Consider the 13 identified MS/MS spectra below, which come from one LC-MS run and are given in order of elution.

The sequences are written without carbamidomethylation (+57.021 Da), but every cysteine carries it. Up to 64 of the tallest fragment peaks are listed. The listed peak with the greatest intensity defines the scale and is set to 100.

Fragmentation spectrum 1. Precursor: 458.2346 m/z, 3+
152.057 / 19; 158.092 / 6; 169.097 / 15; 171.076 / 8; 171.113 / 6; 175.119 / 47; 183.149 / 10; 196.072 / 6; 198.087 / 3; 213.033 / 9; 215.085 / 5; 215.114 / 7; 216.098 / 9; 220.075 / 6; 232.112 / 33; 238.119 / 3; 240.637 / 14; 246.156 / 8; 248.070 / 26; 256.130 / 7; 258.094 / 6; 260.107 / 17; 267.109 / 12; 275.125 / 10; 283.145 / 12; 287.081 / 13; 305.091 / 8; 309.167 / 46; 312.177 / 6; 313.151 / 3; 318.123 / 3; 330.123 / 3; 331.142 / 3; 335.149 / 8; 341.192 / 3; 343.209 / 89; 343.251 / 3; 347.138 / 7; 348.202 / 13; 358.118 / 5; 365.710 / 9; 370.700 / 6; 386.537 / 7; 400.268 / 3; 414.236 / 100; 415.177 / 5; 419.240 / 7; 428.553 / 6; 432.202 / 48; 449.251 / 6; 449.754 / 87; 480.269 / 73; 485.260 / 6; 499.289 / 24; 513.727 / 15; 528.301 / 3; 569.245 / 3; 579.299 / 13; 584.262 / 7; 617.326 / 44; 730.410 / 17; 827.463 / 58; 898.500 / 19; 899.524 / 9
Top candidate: AGSCVAPLHHPAR (prob. 0.99)
Peaks accounted for: 158.092 [y1-NH3] | 169.097 [int(AP)] | 171.113 [int(VA)] | 175.119 [y1] | 198.087 [b3-H2O] | 216.098 [b3] | 220.075 [int(SC-CO)] | 232.112 [int(CV-CO)] | 240.637 [y4^2] | 246.156 [y2] | 248.070 [int(SC)] | 260.107 [int(CV)] | 275.125 [int(HH)] | 287.081 [int(GSC-H2O)] | 305.091 [int(GSC)] | 309.167 [y5^2] | 331.142 [int(CVA)] | 343.209 [y3] | 347.138 [int(SCV)] | 348.202 [int(PLH)] | 358.118 [b4-H2O] | 365.710 [y6^2] | 386.537 [y10^3] | 414.236 [y7^2] | 419.240 [int(APLH)] | 449.754 [y8^2] | 480.269 [y4] | 485.260 [int(PLHH)] | 499.289 [y9^2] | 579.299 [y10^2] | 617.326 [y5] | 730.410 [y6] | 827.463 [y7] | 898.500 [y8]

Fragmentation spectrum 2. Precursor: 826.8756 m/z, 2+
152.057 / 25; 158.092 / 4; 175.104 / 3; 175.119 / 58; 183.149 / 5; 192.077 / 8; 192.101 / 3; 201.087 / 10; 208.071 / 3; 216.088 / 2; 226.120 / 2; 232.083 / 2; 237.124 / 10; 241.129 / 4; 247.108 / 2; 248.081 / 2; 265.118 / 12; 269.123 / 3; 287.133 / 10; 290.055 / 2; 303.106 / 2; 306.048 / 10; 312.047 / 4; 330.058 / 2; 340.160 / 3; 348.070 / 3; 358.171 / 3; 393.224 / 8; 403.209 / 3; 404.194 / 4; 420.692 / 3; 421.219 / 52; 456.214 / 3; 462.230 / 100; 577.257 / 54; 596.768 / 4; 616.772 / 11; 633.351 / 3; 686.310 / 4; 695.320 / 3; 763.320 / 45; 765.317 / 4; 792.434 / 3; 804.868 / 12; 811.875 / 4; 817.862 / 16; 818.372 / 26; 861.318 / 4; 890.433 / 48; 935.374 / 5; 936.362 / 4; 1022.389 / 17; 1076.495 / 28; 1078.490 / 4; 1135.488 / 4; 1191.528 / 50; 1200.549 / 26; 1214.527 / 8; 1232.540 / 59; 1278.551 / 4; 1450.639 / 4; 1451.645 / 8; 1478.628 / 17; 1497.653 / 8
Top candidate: YTRPISGDADDSAER (prob. 0.99)
Peaks accounted for: 158.092 [y1-NH3] | 175.119 [y1] | 201.087 [int(AE)] | 237.124 [a2] | 247.108 [b2-H2O] | 265.118 [b2] | 287.133 [y2-NH3] | 358.171 [y3-NH3] | 393.224 [a3] | 403.209 [b3-H2O] | 404.194 [b3-NH3] | 421.219 [b3] | 462.230 [y4] | 577.257 [y5] | 616.772 [y12^2] | 686.310 [y13-NH3^2] | 763.320 [y7] | 818.372 [prec-NH3^2] | 861.318 [y8-NH3] | 890.433 [b8] | 935.374 [y9] | 1022.389 [y10] | 1076.495 [b10] | 1135.488 [y11] | 1191.528 [b11] | 1214.527 [y12-H2O] | 1232.540 [y12] | 1278.551 [b12] | 1450.639 [a14] | 1478.628 [b14]

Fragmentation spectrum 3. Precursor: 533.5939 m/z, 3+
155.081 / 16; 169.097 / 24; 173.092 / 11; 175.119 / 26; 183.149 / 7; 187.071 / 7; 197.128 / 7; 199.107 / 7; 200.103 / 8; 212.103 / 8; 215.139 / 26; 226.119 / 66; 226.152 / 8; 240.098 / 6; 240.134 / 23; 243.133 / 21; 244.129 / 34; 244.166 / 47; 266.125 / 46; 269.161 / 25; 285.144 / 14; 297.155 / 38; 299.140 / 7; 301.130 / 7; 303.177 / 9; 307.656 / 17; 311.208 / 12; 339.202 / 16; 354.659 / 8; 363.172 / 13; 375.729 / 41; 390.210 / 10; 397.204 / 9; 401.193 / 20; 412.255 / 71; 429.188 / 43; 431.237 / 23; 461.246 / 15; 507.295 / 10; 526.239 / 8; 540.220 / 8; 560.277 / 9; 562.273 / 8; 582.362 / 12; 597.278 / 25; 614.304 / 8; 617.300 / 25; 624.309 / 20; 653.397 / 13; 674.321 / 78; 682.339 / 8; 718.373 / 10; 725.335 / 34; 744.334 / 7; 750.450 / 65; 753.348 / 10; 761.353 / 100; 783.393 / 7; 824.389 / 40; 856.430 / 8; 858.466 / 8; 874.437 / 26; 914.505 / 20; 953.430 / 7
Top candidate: AGHYPAQLSGGEQQR (prob. 0.99)
Peaks accounted for: 175.119 [y1] | 266.125 [b3] | 297.155 [int(PAQ)] | 299.140 [b6^2] | 303.177 [y2] | 354.659 [b7-NH3^2] | 363.172 [b7^2] | 401.193 [a4] | 429.188 [b4] | 431.237 [y3] | 526.239 [b5] | 560.277 [y4] | 597.278 [b6] | 617.300 [y5] | 674.321 [y6] | 725.335 [b7] | 744.334 [y7-NH3] | 761.353 [y7] | 856.430 [y8-H2O] | 874.437 [y8]
Probable second peptide in the scan: LEAEYAGASR (2+, m/z 533.76): 243.133 [b2] | 390.210 [y4] | 461.246 [y5] | 624.309 [y6] | 753.348 [y7] | 824.389 [y8] | 953.430 [y9]

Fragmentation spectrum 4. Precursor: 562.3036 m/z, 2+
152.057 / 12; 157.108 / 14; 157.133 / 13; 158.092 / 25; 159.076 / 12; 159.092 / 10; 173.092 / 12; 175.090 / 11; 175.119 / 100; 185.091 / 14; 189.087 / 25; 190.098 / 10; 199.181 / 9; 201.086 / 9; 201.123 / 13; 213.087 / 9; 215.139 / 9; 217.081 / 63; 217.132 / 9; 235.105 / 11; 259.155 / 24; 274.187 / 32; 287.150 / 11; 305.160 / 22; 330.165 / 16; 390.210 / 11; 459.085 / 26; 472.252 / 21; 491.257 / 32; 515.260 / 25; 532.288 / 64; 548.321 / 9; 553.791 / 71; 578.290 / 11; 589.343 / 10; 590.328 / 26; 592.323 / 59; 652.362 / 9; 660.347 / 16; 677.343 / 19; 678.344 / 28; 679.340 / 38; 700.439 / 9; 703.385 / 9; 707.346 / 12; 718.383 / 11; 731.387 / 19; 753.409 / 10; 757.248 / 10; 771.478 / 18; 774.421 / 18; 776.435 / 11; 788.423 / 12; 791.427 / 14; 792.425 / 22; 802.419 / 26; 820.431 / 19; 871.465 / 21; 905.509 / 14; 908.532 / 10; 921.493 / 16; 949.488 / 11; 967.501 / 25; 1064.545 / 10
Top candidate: RFLDQAAFR (prob. 0.99)
Peaks accounted for: 157.108 [y1-H2O] | 158.092 [y1-NH3] | 175.119 [y1] | 287.150 [b2-NH3] | 305.160 [y2-NH3] | 515.260 [b4-NH3] | 532.288 [b4] | 553.791 [prec-NH3^2] | 592.323 [y5] | 660.347 [b5] | 703.385 [a6] | 707.346 [y6] | 731.387 [b6] | 774.421 [a7] | 802.419 [b7] | 820.431 [y7] | 921.493 [a8] | 949.488 [b8] | 967.501 [y8]

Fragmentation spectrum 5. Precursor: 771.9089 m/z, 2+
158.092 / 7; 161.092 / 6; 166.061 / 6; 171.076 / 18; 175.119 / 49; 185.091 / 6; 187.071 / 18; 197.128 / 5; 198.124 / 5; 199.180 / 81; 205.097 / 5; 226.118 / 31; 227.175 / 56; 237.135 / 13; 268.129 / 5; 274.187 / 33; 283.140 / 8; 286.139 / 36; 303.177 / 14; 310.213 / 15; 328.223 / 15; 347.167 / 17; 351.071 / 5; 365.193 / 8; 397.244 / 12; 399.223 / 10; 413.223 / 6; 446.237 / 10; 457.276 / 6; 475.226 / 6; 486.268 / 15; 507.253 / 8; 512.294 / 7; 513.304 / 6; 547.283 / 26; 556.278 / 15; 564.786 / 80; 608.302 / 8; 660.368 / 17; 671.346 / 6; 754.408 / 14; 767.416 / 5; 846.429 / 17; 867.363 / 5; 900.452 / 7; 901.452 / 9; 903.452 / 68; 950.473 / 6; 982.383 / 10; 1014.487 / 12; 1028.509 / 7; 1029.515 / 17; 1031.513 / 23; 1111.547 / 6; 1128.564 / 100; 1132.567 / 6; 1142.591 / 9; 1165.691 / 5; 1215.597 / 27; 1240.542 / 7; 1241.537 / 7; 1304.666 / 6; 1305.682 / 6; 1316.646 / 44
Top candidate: LITSPQGGEITVGDR (prob. 0.99)
Peaks accounted for: 158.092 [y1-NH3] | 175.119 [y1] | 185.091 [int(SP)] | 198.124 [int(PQ-CO)] | 199.180 [a2] | 226.118 [int(PQ)] | 227.175 [b2] | 283.140 [int(PQG)] | 310.213 [b3-H2O] | 328.223 [b3] | 347.167 [y3] | 397.244 [b4-H2O] | 446.237 [y4] | 507.253 [y10-H2O^2] | 547.283 [y5] | 556.278 [y11-NH3^2] | 564.786 [y11^2] | 608.302 [y12^2] | 660.368 [y6] | 754.408 [b8] | 846.429 [y8] | 903.452 [y9] | 1014.487 [y10-NH3] | 1031.513 [y10] | 1111.547 [y11-NH3] | 1128.564 [y11] | 1215.597 [y12] | 1316.646 [y13]
Probable second peptide in the scan: DAVLLQQTGQPDVR (2+, m/z 770.41): 187.071 [b2] | 274.187 [y2] | 286.139 [b3] | 399.223 [b4] | 486.268 [y4] | 671.346 [y6] | 900.452 [y8] | 1028.509 [y9]

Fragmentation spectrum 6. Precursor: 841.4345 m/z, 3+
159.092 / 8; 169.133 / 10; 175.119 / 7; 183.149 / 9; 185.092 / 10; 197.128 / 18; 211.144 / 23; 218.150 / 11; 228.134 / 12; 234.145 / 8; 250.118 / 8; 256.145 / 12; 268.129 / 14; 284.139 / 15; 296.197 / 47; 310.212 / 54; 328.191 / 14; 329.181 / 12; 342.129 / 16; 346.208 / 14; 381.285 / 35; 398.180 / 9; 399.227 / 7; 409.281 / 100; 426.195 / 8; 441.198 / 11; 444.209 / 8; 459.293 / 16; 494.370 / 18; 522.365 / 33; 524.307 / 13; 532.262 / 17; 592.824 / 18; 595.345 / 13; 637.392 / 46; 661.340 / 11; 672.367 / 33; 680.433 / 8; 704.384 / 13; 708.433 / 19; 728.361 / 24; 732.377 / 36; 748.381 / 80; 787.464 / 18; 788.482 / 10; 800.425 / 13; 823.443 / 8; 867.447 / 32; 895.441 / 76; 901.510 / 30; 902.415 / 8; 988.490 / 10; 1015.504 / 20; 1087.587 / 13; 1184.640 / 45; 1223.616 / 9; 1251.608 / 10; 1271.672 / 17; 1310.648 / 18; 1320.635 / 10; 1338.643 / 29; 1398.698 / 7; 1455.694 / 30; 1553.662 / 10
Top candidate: FRGTAQAYPSTASPWNGGTIIQAK (prob. 0.90)
Peaks accounted for: 159.092 [W immonium] | 218.150 [y2] | 329.181 [y3-NH3] | 346.208 [y3] | 398.180 [int(PWN)] | 444.209 [int(PSTAS)] | 459.293 [y4] | 592.824 [y11^2] | 661.340 [b6] | 704.384 [a7] | 732.377 [b7] | 787.464 [y8] | 867.447 [a8] | 895.441 [b8] | 901.510 [y9] | 1087.587 [y10] | 1184.640 [y11] | 1223.616 [a12] | 1251.608 [b12] | 1271.672 [y12] | 1310.648 [a13] | 1320.635 [b13-H2O] | 1338.643 [b13]

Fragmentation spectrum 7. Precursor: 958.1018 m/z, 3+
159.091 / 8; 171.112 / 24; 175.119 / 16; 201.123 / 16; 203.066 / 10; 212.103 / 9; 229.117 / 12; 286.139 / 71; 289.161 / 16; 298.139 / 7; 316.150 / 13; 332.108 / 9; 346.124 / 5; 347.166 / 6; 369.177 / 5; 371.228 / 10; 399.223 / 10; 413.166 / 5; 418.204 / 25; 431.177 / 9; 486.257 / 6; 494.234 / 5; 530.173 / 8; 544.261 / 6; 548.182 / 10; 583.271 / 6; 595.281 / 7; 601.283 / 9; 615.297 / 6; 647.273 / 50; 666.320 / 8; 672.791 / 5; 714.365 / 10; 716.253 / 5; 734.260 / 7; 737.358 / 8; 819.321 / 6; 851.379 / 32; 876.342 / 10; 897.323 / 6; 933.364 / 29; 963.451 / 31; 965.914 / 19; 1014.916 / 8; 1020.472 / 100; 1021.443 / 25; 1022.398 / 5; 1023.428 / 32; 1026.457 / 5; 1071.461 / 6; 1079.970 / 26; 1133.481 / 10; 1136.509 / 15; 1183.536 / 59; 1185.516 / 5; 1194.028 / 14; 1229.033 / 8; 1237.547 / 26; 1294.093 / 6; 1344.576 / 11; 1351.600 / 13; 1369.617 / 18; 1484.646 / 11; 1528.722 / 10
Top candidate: AVDLSDLIDNDSRNPNLSGGGDGGDENR (prob. 0.99)
Peaks accounted for: 171.112 [b2] | 175.119 [y1] | 201.123 [int(LS)] | 203.066 [int(SD)] | 212.103 [int(NP)] | 229.117 [int(DL)] | 286.139 [b3] | 289.161 [y2] | 298.139 [int(DLS-H2O)] | 316.150 [int(DLS)] | 371.228 [a4] | 399.223 [b4] | 418.204 [y3] | 431.177 [int(DLSD)] | 486.257 [b5] | 583.271 [b6-H2O] | 601.283 [b6] | 647.273 [y6] | 672.791 [y14^2] | 714.365 [b7] | 819.321 [y8] | 851.379 [y17^2] | 876.342 [y9] | 933.364 [y10] | 965.914 [y19^2] | 1014.916 [y20-NH3^2] | 1023.428 [y20^2] | 1071.461 [y21-NH3^2] | 1079.970 [y21^2] | 1133.481 [y12] | 1136.509 [y22^2] | 1185.516 [y23-NH3^2] | 1194.028 [y23^2] | 1229.033 [y24-NH3^2] | 1237.547 [y24^2] | 1294.093 [y25^2] | 1344.576 [y14] | 1351.600 [y26^2] | 1528.722 [b14]

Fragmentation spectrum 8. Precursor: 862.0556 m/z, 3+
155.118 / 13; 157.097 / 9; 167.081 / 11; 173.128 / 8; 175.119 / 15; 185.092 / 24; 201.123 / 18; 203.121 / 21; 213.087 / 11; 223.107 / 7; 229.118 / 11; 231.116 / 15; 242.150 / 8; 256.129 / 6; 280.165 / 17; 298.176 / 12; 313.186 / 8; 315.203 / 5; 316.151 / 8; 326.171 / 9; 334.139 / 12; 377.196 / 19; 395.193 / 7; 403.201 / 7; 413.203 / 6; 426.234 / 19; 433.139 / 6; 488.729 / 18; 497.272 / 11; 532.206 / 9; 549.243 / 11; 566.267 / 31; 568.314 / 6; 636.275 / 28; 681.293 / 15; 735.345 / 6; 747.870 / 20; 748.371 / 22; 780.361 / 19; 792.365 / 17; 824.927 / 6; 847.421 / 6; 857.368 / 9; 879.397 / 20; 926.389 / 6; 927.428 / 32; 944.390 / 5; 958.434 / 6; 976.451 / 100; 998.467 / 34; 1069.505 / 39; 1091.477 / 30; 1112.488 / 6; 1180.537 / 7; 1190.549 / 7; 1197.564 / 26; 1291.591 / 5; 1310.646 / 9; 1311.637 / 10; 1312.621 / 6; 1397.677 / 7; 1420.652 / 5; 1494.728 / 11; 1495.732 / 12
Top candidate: VMADDPDLSVSYTVDPSGVSGDAMR (prob. 0.99)
Peaks accounted for: 175.119 [y1] | 203.121 [a2] | 231.116 [b2] | 316.151 [int(DLS)] | 377.196 [y3] | 433.139 [int(MADD)] | 488.729 [y10^2] | 532.206 [b5] | 549.243 [y5] | 636.275 [y6] | 735.345 [y7] | 792.365 [y8] | 857.368 [b8] | 879.397 [y9] | 926.389 [b9-H2O] | 958.434 [y10-H2O] | 976.451 [y10] | 1091.477 [y11] | 1112.488 [b11-H2O] | 1190.549 [y12] | 1291.591 [y13]
Probable second peptide in the scan: VEPSLQAAFVDYGGNR (2+, m/z 861.93): 229.118 [b2] | 326.171 [b3] | 403.201 [y4] | 413.203 [b4] | 566.267 [y5] | 681.293 [y6] | 780.361 [y7] | 927.428 [y8] | 998.467 [y9] | 1069.505 [y10] | 1197.564 [y11] | 1310.646 [y12] | 1397.677 [y13] | 1494.728 [y14]

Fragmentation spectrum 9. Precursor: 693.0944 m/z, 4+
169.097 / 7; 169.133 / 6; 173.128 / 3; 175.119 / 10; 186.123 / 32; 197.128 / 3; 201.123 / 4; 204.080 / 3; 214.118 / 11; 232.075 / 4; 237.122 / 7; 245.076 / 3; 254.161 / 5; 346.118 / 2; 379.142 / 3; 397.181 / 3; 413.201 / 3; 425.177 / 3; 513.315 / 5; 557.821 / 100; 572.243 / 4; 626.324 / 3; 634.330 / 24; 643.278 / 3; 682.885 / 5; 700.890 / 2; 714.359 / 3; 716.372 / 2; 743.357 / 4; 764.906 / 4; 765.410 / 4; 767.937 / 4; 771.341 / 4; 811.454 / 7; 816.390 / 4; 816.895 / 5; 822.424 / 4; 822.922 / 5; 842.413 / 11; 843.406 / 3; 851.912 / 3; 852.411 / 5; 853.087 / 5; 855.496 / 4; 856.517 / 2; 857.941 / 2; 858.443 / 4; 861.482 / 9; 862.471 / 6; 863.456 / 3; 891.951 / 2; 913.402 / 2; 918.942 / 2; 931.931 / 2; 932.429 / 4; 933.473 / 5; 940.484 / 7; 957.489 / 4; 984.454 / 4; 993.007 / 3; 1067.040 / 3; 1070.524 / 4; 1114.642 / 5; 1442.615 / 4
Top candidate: NVTADHFAGAAADEVADPRPYAELLR (prob. 0.90)
Peaks accounted for: 173.128 [int(VT-CO)] | 175.119 [y1] | 186.123 [a2] | 201.123 [int(VT)] | 214.118 [b2] | 245.076 [int(DE)] | 254.161 [int(PR)] | 425.177 [int(TADH)] | 557.821 [y9^2] | 714.359 [int(PRPYAE)] | 764.906 [y13^2] | 765.410 [y13^2 isotope] | 822.424 [y14^2] | 822.922 [y14^2 isotope] | 857.941 [y15^2] | 858.443 [y15^2 isotope] | 861.482 [y7] | 957.489 [y18^2] | 984.454 [b10] | 993.007 [y19^2] | 1114.642 [y9]

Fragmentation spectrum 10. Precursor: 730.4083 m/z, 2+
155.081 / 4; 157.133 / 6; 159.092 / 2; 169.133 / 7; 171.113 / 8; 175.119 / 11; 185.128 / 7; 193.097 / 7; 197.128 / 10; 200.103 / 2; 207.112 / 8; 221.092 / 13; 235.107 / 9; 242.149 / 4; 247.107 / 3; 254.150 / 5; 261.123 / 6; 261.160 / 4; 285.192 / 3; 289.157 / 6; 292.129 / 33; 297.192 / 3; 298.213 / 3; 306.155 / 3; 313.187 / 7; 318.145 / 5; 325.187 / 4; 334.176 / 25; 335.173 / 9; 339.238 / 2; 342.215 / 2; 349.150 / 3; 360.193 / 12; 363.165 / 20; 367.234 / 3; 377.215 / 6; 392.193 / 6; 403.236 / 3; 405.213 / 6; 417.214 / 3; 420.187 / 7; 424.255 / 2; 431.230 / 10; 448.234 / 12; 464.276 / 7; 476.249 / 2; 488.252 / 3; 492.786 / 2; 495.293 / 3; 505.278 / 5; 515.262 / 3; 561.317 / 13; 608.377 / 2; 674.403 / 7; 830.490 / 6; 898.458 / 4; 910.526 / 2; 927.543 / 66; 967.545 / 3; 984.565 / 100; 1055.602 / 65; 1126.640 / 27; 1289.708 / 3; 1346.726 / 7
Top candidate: IGYAAGPVGLIAAMR (prob. 0.99)
Peaks accounted for: 155.081 [int(GP)] | 157.133 [int(IA-CO)] | 169.133 [int(PV-CO)] | 171.113 [b2] | 175.119 [y1] | 185.128 [int(IA)] | 193.097 [int(GY-CO)] | 197.128 [int(PV)] | 200.103 [int(AAG)] | 207.112 [int(YA-CO)] | 221.092 [int(GY)] | 235.107 [int(YA)] | 254.150 [int(GPV)] | 292.129 [int(GYA)] | 298.213 [int(LIA)] | 325.187 [int(AGPV)] | 334.176 [b3] | 363.165 [int(GYAA)] | 367.234 [int(PVGL)] | 377.215 [a4] | 405.213 [b4] | 448.234 [y4] | 464.276 [y9^2] | 476.249 [b5] | 492.786 [y10^2] | 515.262 [b6-H2O] | 561.317 [y5] | 674.403 [y6] | 830.490 [y8] | 910.526 [y9-NH3] | 927.543 [y9] | 967.545 [y10-NH3] | 984.565 [y10] | 1055.602 [y11] | 1126.640 [y12] | 1289.708 [y13] | 1346.726 [y14]

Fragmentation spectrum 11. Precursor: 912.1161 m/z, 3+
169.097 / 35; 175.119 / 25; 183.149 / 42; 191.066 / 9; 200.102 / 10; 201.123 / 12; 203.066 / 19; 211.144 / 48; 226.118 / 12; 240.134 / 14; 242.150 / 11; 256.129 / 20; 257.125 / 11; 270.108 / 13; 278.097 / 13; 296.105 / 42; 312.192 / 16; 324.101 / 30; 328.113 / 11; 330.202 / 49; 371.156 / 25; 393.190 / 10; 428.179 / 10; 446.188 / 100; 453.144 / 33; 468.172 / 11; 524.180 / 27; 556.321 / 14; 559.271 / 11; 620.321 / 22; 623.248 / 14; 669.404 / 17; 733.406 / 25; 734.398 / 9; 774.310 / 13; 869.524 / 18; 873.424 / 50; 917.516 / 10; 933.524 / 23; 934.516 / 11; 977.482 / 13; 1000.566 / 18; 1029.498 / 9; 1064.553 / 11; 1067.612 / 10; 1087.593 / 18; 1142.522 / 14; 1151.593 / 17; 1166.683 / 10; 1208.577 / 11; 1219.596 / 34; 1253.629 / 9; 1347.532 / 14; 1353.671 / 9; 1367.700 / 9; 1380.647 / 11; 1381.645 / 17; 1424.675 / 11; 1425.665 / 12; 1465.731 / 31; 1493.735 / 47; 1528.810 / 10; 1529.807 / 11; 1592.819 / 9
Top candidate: CYEAVLDKYPAATTSMSLLNLAM(+15.99)R (prob. 0.99)
Peaks accounted for: 175.119 [y1] | 240.134 [int(PAA)] | 296.105 [a2] | 324.101 [b2] | 393.190 [y3] | 453.144 [b3] | 524.180 [b4] | 556.321 [y5-CH4SO] | 620.321 [y5] | 623.248 [b5] | 669.404 [y6-CH4SO] | 733.406 [y6] | 869.524 [y8-CH4SO] | 933.524 [y8] | 1000.566 [y9-CH4SO] | 1064.553 [y9] | 1087.593 [y10-CH4SO] | 1142.522 [b9] | 1151.593 [y10] | 1353.671 [y12] | 1381.645 [b12] | 1528.810 [y15-CH4SO] | 1529.807 [y15-CH4SO isotope] | 1592.819 [y15]

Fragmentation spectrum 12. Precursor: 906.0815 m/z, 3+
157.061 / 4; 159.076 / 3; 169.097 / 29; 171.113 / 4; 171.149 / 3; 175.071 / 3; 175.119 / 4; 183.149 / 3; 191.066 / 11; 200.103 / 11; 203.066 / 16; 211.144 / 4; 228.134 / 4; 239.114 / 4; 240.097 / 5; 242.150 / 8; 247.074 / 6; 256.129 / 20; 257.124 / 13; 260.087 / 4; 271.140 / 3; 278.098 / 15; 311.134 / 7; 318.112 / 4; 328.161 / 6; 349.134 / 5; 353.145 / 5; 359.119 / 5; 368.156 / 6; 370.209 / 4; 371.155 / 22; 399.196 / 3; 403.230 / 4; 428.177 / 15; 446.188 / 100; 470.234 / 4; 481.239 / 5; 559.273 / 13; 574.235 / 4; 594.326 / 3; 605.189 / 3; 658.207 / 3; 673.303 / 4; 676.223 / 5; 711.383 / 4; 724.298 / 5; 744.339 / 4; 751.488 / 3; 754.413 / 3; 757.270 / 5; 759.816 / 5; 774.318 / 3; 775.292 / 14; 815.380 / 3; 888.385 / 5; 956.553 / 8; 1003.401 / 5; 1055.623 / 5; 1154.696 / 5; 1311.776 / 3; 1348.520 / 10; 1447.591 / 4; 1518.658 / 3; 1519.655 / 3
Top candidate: MDANGDAVLDSEEVAAAQEAGLLPASDG (prob. 0.90)
Peaks accounted for: 191.066 [y2] | 242.150 [int(VAA)] | 247.074 [b2] | 256.129 [int(PAS)] | 260.087 [y3-H2O] | 271.140 [int(AAQ)] | 278.098 [y3] | 318.112 [b3] | 349.134 [y4] | 371.155 [int(PASD)] | 428.177 [y5-H2O] | 446.188 [y5] | 559.273 [y6] | 658.207 [b7-NH3]

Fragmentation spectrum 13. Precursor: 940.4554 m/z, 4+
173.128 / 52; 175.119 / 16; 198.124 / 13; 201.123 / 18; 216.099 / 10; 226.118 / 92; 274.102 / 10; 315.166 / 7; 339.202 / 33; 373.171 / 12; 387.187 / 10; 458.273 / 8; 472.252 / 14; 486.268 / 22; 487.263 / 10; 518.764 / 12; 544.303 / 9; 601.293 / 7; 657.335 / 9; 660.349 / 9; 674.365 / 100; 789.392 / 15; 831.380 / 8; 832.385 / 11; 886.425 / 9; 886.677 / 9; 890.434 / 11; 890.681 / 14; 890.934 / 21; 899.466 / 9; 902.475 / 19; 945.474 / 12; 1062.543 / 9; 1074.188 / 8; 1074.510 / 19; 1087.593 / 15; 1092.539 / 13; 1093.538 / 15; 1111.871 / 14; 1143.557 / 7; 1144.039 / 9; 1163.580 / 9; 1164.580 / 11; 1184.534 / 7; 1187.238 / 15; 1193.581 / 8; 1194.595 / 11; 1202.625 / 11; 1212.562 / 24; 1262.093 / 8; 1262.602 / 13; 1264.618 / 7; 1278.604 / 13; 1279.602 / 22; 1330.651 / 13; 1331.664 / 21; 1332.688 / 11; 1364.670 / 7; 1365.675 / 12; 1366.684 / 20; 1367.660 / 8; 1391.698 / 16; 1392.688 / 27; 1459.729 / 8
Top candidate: TVPQIFIDGQHVGGCDDLYALEQDGKLDPMLASR (prob. 0.90)
Peaks accounted for: 173.128 [a2] | 175.119 [y1] | 201.123 [b2] | 339.202 [int(PQI)] | 486.268 [int(PQIF)] | 544.303 [y10^2] | 657.335 [y6-NH3] | 674.365 [y6] | 789.392 [y7] | 890.434 [y32^4] | 890.681 [y32^4 isotope] | 890.934 [y32^4 2nd isotope] | 902.475 [y8] | 1074.188 [y29^3] | 1087.593 [y10] | 1111.871 [y30^3] | 1202.625 [y11] | 1212.562 [y22^2] | 1262.093 [y23^2] | 1262.602 [y23^2 isotope] | 1459.729 [y13]

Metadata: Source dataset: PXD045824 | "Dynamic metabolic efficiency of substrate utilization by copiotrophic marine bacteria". Species listed for the study: Alteromonas macleodii and Ruegeria pomeroyi DSS-3. The digestion used trypsin. Recorded on Orbitrap Fusion.